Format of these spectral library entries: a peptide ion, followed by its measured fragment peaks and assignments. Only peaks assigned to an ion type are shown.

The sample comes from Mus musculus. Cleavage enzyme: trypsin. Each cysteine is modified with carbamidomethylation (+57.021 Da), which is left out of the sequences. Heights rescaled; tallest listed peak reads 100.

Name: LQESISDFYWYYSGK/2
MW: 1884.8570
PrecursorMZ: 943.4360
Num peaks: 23
120.0808 13 Imm-F
129.1021 24 y1-18
130.0864 14 y1-17
136.0756 33 Imm-Y
147.1128 26 y1
204.1339 21 y2
225.1232 34 b2-17
242.1496 100 b2
291.1661 35 y3
327.1314 10 internal QES-18
345.1403 9 internal QES
371.1920 18 b3
440.2134 20 b4-18
441.1995 12 b4-17
454.2299 45 y4
458.2205 13 b4
617.2923 50 y5
803.3726 30 y6
966.4369 18 y7
1113.4989 20 y8
1315.5586 40 y10
1515.6931 11 y12
1644.7261 12 y13
Match probability: 99%